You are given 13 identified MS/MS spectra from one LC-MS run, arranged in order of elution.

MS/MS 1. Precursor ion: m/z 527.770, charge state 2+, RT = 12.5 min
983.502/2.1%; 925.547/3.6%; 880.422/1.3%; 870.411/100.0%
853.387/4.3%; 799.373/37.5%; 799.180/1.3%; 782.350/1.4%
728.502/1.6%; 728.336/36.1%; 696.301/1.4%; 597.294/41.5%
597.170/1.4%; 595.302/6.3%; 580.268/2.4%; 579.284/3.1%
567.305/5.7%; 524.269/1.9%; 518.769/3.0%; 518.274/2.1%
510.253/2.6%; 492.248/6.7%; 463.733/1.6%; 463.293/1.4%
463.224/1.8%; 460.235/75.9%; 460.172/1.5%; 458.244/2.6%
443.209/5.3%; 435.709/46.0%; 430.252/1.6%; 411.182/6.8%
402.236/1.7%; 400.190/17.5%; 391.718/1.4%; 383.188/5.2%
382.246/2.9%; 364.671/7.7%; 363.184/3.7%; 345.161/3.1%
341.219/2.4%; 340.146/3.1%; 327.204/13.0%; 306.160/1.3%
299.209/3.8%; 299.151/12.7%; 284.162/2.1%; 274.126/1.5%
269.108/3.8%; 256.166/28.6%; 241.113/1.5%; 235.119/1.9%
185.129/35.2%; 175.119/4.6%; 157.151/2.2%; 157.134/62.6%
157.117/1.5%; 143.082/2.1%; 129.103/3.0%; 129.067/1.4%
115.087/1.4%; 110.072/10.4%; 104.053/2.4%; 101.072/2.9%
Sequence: AIAAMHPGMR
Assignment confidence: 99%
Annotation: 175.119 is y(1); 306.160 is y(2); 363.184 is y(3); 460.235 is y(4); 597.294 is y(5); 299.151 is y(5)++; 728.336 is y(6); 364.671 is y(6)++; 799.373 is y(7); 400.190 is y(7)++; 870.411 is y(8); 435.709 is y(8)++; 983.502 is y(9); 492.248 is y(9)++; 185.129 is b(2); 256.166 is b(3); 327.204 is b(4); 458.244 is b(5); 595.302 is b(6); 880.422 is b(9); 443.209 is y(4)-NH3; 580.268 is y(5)-NH3; 782.350 is y(7)-NH3; 853.387 is y(8)-NH3; 157.134 is a(2); 299.209 is a(4); 430.252 is a(5); 518.769 is precursor-H2O++; 115.087 is AA-CO internal; 143.082 is AA internal; 235.119 is HP internal; 241.113 is MH-CO internal; 269.108 is MH internal; 340.146 is AMH internal; 411.182 is AAMH internal; 104.053 is imm. M; 110.072 is imm. H

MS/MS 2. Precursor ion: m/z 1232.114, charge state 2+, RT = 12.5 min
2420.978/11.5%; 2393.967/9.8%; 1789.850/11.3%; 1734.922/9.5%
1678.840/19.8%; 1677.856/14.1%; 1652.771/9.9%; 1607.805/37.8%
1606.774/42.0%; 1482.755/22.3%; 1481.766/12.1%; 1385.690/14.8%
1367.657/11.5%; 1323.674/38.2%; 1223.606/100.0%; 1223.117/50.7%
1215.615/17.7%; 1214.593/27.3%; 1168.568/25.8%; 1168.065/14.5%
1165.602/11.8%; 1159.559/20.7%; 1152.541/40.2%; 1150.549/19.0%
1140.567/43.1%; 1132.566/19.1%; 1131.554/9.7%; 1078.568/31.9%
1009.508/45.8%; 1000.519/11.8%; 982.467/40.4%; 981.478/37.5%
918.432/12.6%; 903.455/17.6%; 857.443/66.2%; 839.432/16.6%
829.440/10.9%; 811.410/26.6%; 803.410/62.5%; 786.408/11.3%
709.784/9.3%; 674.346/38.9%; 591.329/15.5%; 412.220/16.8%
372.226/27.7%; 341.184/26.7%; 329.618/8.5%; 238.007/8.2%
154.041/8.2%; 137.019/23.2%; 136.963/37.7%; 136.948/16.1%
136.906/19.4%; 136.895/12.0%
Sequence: SLSGTPDKAPADASSPGLHGGTSPAGK
Assignment confidence: 90%
Annotation: 372.226 is y(4); 674.346 is y(8); 811.410 is y(9); 1078.568 is y(12); 1165.602 is y(13); 1323.674 is y(15); 1606.774 is y(18); 903.455 is y(20)++; 1009.508 is y(22)++; 786.408 is b(8); 857.443 is b(9); 1140.567 is b(12); 839.432 is b(9)-H2O; 1367.657 is b(15)-H2O; 1150.549 is b(26)-NH3++; 829.440 is a(9); 1223.117 is precursor-H2O++; 1223.606 is precursor-NH3++; 341.184 is PDK internal; 412.220 is PDKA internal

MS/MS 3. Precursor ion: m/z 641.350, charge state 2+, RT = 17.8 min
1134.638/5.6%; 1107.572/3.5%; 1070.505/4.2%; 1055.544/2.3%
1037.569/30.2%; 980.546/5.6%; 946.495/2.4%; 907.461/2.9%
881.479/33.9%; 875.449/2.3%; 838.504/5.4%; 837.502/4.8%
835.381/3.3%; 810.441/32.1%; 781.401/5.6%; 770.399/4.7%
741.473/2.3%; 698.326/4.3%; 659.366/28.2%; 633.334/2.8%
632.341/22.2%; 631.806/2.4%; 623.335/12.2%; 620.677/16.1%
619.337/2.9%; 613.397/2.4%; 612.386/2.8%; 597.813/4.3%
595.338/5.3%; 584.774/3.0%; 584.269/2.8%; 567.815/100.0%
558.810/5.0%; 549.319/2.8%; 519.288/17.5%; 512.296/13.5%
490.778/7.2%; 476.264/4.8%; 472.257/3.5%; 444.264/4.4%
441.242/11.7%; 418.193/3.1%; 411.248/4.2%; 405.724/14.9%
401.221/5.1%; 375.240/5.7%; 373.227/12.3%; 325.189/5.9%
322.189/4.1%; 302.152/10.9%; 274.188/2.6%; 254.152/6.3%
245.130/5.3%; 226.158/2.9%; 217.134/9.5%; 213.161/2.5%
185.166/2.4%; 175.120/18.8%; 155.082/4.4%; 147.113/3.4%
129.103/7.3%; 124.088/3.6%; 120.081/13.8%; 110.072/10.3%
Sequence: VLVVEDDHISR
Assignment confidence: 85%
Annotation: 175.120 is y(1); 375.240 is y(3); 512.296 is y(4); 213.161 is b(2); 770.399 is b(7); 907.461 is b(8); 1107.572 is b(10); 245.130 is y(2)-NH3; 185.166 is a(2); 632.341 is precursor-H2O++; 110.072 is imm. H

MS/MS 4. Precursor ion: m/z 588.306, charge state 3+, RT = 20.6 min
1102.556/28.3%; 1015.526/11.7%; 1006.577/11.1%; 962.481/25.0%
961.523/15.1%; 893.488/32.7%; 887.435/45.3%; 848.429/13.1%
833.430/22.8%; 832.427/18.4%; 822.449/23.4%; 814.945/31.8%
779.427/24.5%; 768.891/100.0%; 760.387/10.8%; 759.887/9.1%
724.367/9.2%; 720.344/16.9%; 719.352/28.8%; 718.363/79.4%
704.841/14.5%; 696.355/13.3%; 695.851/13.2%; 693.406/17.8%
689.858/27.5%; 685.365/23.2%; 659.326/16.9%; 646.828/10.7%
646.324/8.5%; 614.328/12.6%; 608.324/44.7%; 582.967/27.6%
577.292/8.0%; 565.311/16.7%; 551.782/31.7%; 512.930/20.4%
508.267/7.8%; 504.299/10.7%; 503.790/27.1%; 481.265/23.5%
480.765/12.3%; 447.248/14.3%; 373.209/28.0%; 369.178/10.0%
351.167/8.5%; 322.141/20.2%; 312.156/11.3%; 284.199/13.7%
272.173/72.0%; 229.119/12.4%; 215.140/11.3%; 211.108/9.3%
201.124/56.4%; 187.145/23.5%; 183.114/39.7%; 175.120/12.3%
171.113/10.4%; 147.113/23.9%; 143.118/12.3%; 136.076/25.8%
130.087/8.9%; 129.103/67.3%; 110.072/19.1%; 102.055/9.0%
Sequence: RYPGGQLDKFEVPEK
Assignment confidence: 90%
Annotation: 147.113 is y(1); 373.209 is y(3); 659.326 is b(6); 887.435 is b(8); 1015.526 is b(9); 508.267 is b(9)++; 646.324 is b(11)++; 695.851 is b(12)++; 129.103 is y(1)-H2O; 130.087 is y(1)-NH3; 608.324 is y(10)-NH3++; 102.055 is imm. E; 136.076 is imm. Y; 646.828 is b(11)++ M+1; 696.355 is b(12)++ M+1

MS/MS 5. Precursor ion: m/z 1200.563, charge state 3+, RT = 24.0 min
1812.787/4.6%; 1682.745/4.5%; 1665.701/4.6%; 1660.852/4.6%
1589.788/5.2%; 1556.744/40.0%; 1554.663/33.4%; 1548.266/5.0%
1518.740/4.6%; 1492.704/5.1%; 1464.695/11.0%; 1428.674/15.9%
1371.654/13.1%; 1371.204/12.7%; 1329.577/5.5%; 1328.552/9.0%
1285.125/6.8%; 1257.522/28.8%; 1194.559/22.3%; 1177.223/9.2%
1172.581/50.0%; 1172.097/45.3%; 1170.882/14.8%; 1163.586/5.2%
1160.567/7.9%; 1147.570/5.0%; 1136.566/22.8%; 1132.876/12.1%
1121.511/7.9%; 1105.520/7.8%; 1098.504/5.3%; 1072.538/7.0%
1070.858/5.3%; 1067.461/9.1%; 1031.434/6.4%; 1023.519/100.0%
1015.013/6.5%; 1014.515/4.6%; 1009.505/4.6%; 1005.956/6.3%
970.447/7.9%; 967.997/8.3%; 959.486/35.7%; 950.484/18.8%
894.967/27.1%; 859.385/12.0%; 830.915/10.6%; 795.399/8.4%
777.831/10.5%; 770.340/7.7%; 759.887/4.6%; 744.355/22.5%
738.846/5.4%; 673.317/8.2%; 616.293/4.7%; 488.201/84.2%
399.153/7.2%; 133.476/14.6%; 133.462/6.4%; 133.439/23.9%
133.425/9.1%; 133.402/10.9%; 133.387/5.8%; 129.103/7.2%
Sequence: AVDEARKTFEEELAAKEQPEAPEGDDAGKPGEDA
Assignment confidence: 90%
Annotation: 488.201 is y(5); 616.293 is y(6); 673.317 is y(7); 744.355 is y(8); 859.385 is y(9); 1031.434 is y(11); 1257.522 is y(13); 1328.552 is y(14); 1554.663 is y(16); 777.831 is y(16)++; 1682.745 is y(17); 970.447 is y(19)++; 1005.956 is y(20)++; 1105.520 is y(31)+++; 1147.570 is b(10); 1518.740 is b(13); 759.887 is b(13)++; 1589.788 is b(14); 795.399 is b(14)++; 1660.852 is b(15); 830.915 is b(15)++; 894.967 is b(16)++; 959.486 is b(17)++; 1023.519 is b(18)++; 1136.566 is b(20)++; 1172.097 is b(21)++; 1285.125 is b(23)++; 1428.674 is b(26)++; 1492.704 is b(28)++; 1556.744 is b(29)++; 1665.701 is y(17)-NH3; 950.484 is b(17)-H2O++; 1014.515 is b(18)-H2O++; 1015.013 is b(18)-NH3++; 1163.586 is b(21)-NH3++; 1194.559 is precursor-H2O+++; 399.153 is PEGD internal

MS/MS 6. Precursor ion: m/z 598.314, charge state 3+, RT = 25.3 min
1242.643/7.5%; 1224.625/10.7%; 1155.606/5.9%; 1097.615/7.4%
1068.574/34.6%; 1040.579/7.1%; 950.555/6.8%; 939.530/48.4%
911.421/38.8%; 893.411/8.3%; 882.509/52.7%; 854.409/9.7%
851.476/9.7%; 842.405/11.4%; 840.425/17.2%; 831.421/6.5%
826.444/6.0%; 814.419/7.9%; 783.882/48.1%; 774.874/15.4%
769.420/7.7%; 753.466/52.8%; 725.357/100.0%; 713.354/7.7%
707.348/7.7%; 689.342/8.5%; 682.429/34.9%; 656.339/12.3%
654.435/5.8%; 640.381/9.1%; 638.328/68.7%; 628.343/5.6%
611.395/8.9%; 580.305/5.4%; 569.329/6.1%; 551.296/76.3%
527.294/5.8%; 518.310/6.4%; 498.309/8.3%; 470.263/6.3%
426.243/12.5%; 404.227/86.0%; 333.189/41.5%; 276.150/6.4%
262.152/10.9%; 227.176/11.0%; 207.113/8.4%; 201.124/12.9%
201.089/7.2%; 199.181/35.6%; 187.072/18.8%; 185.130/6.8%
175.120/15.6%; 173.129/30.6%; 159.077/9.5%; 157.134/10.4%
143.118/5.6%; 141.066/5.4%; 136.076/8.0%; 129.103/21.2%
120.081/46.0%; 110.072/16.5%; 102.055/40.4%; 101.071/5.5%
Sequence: LIDRLAAEGESSFAASR
Assignment confidence: 99%
Annotation: 175.120 is y(1); 262.152 is y(2); 333.189 is y(3); 404.227 is y(4); 551.296 is y(5); 276.150 is y(5)++; 638.328 is y(6); 725.357 is y(7); 854.409 is y(8); 911.421 is y(9); 783.882 is y(15)++; 840.425 is y(16)++; 227.176 is b(2); 498.309 is b(4); 611.395 is b(5); 682.429 is b(6); 753.466 is b(7); 882.509 is b(8); 939.530 is b(9); 1068.574 is b(10); 1155.606 is b(11); 1242.643 is b(12); 707.348 is y(7)-H2O; 893.411 is y(9)-H2O; 774.874 is y(15)-H2O++; 831.421 is y(16)-H2O++; 1224.625 is b(12)-H2O; 199.181 is a(2); 654.435 is a(6); 1040.579 is a(10); 141.066 is AS-H2O internal; 157.134 is LA-CO internal; 159.077 is AS internal; 185.130 is LA internal; 187.072 is EG internal; 201.089 is AE internal; 102.055 is imm. E; 120.081 is imm. F

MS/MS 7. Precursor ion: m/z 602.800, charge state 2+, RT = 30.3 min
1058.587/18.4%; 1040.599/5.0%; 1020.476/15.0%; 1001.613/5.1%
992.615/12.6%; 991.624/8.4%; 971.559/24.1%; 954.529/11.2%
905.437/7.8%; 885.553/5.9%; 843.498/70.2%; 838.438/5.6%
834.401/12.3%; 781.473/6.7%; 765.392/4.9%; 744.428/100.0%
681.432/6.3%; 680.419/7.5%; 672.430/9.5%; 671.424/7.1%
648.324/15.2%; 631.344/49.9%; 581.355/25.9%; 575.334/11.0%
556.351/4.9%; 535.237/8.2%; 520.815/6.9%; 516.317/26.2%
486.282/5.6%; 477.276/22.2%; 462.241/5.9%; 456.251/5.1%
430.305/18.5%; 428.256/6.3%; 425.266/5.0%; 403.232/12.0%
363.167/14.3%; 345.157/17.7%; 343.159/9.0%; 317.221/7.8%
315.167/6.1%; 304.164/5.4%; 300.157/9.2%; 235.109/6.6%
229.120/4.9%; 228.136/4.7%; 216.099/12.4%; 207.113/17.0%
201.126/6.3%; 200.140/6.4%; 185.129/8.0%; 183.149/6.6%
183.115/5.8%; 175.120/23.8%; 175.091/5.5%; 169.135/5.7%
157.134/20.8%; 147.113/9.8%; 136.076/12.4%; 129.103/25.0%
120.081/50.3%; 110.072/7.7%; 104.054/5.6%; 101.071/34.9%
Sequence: ALDAWLDDTGK
Assignment confidence: 90%
Annotation: 147.113 is y(1); 535.237 is y(5); 648.324 is y(6); 834.401 is y(7); 905.437 is y(8); 1020.476 is y(9); 185.129 is b(2); 300.157 is b(3); 129.103 is y(1)-H2O; 157.134 is a(2)
Probable co-eluting peptide: FSQVLDIVER, 2+, precursor 603.33. Ions: 175.120 is y(1); 235.109 is b(2); 304.164 is y(2); 363.167 is b(3); 403.232 is y(3); 516.317 is y(4); 631.344 is y(5); 744.428 is y(6); 843.498 is y(7); 971.559 is y(8); 1058.587 is y(9)

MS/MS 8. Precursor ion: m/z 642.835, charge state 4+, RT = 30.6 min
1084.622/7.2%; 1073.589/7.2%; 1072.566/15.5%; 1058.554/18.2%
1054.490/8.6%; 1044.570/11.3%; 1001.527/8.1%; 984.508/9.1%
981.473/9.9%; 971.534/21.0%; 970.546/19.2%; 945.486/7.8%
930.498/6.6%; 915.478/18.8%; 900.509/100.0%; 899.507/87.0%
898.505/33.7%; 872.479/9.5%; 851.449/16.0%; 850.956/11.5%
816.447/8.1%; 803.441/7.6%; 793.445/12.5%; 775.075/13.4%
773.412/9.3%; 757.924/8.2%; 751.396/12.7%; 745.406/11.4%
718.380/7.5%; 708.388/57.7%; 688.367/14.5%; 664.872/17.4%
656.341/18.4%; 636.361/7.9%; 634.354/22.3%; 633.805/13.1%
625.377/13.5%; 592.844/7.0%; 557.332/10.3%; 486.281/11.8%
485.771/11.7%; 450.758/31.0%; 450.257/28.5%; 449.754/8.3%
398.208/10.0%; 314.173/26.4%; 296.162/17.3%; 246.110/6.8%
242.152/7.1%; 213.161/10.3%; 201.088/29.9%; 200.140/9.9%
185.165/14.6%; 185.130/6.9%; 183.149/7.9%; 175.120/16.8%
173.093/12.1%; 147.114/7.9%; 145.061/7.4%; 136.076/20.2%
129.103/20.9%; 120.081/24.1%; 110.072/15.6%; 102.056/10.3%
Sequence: SGTATALHEDAVSGSAAAEALDLVRR
Assignment confidence: 99%
Annotation: 175.120 is y(1); 557.332 is y(10)++; 592.844 is y(11)++; 636.361 is y(12)++; 664.872 is y(13)++; 708.388 is y(14)++; 757.924 is y(15)++; 793.445 is y(16)++; 850.956 is y(17)++; 915.478 is y(18)++; 656.341 is y(19)+++; 751.396 is y(22)+++; 775.075 is y(23)+++; 145.061 is b(2); 246.110 is b(3); 1054.490 is b(11); 296.162 is EAL-H2O internal; 314.173 is EAL internal; 102.056 is imm. E; 110.072 is imm. H

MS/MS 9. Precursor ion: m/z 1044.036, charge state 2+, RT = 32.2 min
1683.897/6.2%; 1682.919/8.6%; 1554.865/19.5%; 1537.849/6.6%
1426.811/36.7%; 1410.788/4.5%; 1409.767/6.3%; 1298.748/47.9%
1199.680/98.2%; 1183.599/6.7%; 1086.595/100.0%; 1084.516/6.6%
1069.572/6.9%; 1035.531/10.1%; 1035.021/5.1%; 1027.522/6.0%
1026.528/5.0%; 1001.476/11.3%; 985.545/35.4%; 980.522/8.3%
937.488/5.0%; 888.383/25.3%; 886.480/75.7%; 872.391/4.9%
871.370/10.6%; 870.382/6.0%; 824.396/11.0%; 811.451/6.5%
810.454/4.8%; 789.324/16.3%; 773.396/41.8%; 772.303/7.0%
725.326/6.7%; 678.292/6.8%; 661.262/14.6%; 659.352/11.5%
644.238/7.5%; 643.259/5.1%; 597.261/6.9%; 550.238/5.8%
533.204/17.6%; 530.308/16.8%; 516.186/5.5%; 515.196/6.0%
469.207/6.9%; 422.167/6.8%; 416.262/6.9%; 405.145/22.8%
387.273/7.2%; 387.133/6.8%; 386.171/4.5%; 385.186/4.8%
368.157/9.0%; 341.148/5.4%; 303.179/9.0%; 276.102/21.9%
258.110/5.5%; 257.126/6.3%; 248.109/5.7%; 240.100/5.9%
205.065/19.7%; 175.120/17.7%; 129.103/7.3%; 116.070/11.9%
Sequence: M[Oxidation]GAEQQQVITVLNENLQR
Assignment confidence: 99%
Annotation: 175.120 is y(1); 303.179 is y(2); 416.262 is y(3); 530.308 is y(4); 659.352 is y(5); 773.396 is y(6); 886.480 is y(7); 985.545 is y(8); 1086.595 is y(9); 1199.680 is y(10); 1298.748 is y(11); 1426.811 is y(12); 1554.865 is y(13); 1682.919 is y(14); 205.065 is b(2); 276.102 is b(3); 405.145 is b(4); 533.204 is b(5); 661.262 is b(6); 789.324 is b(7); 888.383 is b(8); 1001.476 is b(9); 1069.572 is y(9)-NH3; 1537.849 is y(13)-NH3; 341.148 is b(4)-CH4SO; 387.133 is b(4)-H2O; 469.207 is b(5)-CH4SO; 515.196 is b(5)-H2O; 597.261 is b(6)-CH4SO; 643.259 is b(6)-H2O; 644.238 is b(6)-NH3; 725.326 is b(7)-CH4SO; 772.303 is b(7)-NH3; 824.396 is b(8)-CH4SO; 870.382 is b(8)-H2O; 871.370 is b(8)-NH3; 1084.516 is b(10)-H2O; 248.109 is a(3); 1035.021 is precursor-H2O++; 1035.531 is precursor-NH3++; 240.100 is EQ-H2O internal; 257.126 is QQ internal; 258.110 is EQ internal; 368.157 is EQQ-H2O internal; 385.186 is QQQ internal; 386.171 is EQQ internal

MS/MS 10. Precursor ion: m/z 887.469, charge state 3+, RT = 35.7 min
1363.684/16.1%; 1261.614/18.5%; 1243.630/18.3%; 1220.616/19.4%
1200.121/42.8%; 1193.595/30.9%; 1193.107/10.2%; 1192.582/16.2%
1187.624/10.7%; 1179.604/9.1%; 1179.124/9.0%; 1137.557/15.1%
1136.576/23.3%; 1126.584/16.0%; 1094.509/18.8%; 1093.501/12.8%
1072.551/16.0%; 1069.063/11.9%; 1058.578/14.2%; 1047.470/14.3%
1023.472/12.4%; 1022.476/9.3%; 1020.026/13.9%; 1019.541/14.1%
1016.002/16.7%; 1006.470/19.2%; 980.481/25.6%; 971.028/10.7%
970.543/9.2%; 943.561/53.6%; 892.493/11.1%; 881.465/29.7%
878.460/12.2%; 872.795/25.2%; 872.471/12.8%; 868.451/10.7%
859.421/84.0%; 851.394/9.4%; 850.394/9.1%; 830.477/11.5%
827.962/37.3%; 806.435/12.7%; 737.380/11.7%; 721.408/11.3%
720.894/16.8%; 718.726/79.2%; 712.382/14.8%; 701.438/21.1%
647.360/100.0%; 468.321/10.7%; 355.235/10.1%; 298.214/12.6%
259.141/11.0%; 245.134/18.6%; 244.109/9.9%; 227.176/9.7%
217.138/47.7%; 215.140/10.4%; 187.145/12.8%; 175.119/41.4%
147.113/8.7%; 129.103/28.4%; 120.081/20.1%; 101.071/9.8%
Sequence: MIFDVDRETLPREDLEALQLTR
Assignment confidence: 99%
Annotation: 175.119 is y(1); 701.438 is y(6); 830.477 is y(7); 943.561 is y(8); 1058.578 is y(9); 1187.624 is y(10); 720.894 is y(12)++; 827.962 is y(14)++; 892.493 is y(15)++; 970.543 is y(16)++; 245.134 is b(2); 1006.470 is b(8); 1220.616 is b(10); 737.380 is b(12)++; 859.421 is b(14)++; 980.481 is b(16)++; 1016.002 is b(17)++; 1072.551 is b(18)++; 1136.576 is b(19)++; 1193.107 is b(20)++; 1243.630 is b(21)++; 259.141 is y(2)-NH3; 712.382 is y(12)-NH3++; 1019.541 is y(17)-NH3++; 1069.063 is y(18)-NH3++; 1126.584 is y(19)-NH3++; 1200.121 is y(20)-NH3++; 850.394 is b(14)-H2O++; 217.138 is a(2); 881.465 is precursor-H2O+++; 187.145 is TL-CO internal; 215.140 is TL internal; 355.235 is LQL internal; 101.071 is imm. Q; 120.081 is imm. F
Probable co-eluting peptide: LIAIGIVAATGDETATEK, 2+, precursor 886.99. Ions: 147.113 is y(1); 227.176 is b(2); 298.214 is b(3); 468.321 is b(5); 1093.501 is y(11); 1192.582 is y(12)

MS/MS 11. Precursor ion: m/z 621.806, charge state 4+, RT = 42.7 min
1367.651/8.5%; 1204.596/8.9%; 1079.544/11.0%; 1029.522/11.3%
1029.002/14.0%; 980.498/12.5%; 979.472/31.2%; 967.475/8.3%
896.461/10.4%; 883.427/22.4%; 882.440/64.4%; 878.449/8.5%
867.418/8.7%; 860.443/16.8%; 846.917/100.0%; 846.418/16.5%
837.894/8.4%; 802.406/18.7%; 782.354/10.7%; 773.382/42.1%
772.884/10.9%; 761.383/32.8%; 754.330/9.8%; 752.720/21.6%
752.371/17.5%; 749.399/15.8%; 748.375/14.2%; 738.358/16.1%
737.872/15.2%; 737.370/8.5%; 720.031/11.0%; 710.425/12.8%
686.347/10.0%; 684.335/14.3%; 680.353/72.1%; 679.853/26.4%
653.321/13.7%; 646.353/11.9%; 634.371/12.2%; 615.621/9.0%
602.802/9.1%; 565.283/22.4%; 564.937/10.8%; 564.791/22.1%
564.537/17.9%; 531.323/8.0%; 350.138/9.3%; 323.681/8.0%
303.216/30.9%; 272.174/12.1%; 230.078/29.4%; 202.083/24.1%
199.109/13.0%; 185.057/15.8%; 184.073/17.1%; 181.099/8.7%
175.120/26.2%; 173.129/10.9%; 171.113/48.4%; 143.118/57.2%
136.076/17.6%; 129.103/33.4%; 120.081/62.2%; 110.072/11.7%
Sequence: NDPTVSDFIKYGESAVDDIDKR
Assignment confidence: 99%
Annotation: 175.120 is y(1); 303.216 is y(2); 531.323 is y(4); 646.353 is y(5); 323.681 is y(5)++; 761.383 is y(6); 860.443 is y(7); 1204.596 is y(11); 602.802 is y(11)++; 1367.651 is y(12); 684.335 is y(12)++; 748.375 is y(13)++; 878.449 is y(15)++; 979.472 is y(17)++; 653.321 is y(17)+++; 1029.002 is y(18)++; 686.347 is y(18)+++; 1079.544 is y(19)++; 720.031 is y(19)+++; 752.371 is y(20)+++; 564.537 is y(20)++++; 230.078 is b(2); 565.283 is y(10)-H2O++; 202.083 is a(2); 350.138 is SDF internal; 120.081 is imm. F; 136.076 is imm. Y; 564.791 is y(20)++++ M+1

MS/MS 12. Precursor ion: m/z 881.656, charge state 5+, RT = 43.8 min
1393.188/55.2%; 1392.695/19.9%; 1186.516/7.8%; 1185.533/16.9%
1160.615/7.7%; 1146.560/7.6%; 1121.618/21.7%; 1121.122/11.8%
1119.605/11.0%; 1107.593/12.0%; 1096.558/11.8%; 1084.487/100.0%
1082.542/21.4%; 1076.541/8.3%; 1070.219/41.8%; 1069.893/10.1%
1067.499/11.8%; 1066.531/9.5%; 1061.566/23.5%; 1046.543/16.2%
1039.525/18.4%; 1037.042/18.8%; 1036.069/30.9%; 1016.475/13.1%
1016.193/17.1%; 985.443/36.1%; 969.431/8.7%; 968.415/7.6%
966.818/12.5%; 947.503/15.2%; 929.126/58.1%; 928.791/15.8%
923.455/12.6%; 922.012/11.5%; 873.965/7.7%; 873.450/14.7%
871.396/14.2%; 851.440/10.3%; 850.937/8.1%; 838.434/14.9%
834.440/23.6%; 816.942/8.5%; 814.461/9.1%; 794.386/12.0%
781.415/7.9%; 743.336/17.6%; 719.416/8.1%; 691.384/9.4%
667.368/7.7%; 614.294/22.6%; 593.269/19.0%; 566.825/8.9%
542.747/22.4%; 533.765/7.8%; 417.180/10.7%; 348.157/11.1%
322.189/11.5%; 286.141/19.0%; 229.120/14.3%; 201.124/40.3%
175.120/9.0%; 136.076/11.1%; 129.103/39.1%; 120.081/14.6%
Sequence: IKGGYTVDLGGVEAFLPGSHVDLRPVPDMDALVNQEYEFR
Assignment confidence: 90%
Annotation: 175.120 is y(1); 322.189 is y(2); 614.294 is y(4); 743.336 is y(5); 871.396 is y(6); 985.443 is y(7); 1084.487 is y(8); 542.747 is y(8)++; 1096.558 is y(18)++; 1392.695 is y(24)++; 928.791 is y(24)+++; 719.416 is b(7); 834.440 is b(8); 947.503 is b(9); 1061.566 is b(11); 1160.615 is b(12); 1069.893 is b(31)+++; 1107.593 is b(32)+++; 968.415 is y(7)-NH3; 1067.499 is y(8)-NH3; 850.937 is b(17)-NH3++; 286.141 is DLG internal; 348.157 is EAF internal; 593.269 is PGSHVD internal; 120.081 is imm. F; 136.076 is imm. Y; 851.440 is b(17)-NH3++ M+1; 1393.188 is y(24)++ M+1

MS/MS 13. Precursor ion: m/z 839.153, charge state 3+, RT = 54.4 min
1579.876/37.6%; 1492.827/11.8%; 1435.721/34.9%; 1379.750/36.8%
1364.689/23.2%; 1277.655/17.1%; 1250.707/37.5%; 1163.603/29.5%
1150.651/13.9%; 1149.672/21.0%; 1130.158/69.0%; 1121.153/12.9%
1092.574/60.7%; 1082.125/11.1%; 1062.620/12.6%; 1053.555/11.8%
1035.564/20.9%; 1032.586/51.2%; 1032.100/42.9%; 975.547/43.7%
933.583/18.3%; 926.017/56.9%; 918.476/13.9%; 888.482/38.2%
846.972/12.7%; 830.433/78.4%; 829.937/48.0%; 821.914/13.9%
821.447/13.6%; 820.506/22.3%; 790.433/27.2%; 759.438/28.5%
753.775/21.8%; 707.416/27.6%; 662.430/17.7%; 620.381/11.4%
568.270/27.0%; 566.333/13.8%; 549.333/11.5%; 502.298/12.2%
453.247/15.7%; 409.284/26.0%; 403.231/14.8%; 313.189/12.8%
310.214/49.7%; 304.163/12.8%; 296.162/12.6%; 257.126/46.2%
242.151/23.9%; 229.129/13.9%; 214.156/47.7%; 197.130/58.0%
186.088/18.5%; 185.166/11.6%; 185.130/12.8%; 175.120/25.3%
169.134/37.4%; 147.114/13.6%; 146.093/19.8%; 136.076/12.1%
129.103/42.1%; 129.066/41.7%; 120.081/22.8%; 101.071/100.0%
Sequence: AGQPVLVGTISIETSELLSTMLKK
Assignment confidence: 90%
Annotation: 147.114 is y(1); 620.381 is y(5); 707.416 is y(6); 820.506 is y(7); 933.583 is y(8); 1062.620 is y(9); 1149.672 is y(10); 1250.707 is y(11); 1379.750 is y(12); 1492.827 is y(13); 1579.876 is y(14); 790.433 is y(14)++; 846.972 is y(15)++; 926.017 is y(17)++; 975.547 is y(18)++; 1032.100 is y(19)++; 1130.158 is y(21)++; 753.775 is y(21)+++; 129.066 is b(2); 257.126 is b(3); 453.247 is b(5); 566.333 is b(6); 129.103 is y(1)-H2O; 1121.153 is y(21)-H2O++; 101.071 is a(2); 229.129 is a(3); 169.134 is PV-CO internal; 186.088 is GQ internal; 197.130 is PV internal; 310.214 is PVL internal; 409.284 is PVLV internal
Probable co-eluting peptide: QIASNAGFEGSIVVER, 2+, precursor 838.94. Ions: 175.120 is y(1); 242.151 is b(2); 304.163 is y(2); 313.189 is b(3); 403.231 is y(3); 502.298 is y(4); 759.438 is y(7); 888.482 is y(8); 1092.574 is y(10); 1163.603 is y(11); 1277.655 is y(12); 1364.689 is y(13); 1435.721 is y(14)

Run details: Organisms in this study: Nitratidesulfovibrio vulgaris str. Hildenborough and Methanococcus maripaludis S2. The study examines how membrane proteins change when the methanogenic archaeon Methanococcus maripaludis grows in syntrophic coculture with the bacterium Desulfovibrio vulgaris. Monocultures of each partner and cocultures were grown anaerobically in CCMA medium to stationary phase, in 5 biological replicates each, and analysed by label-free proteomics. Sample conditions: material: whole cells; medium: CCMA medium, anaerobic, 37 °C; time: stationary phase. The digest was prepared with trypsin. Tandem mass spectra were obtained on Orbitrap Exploris 480 by means of HCD fragmentation.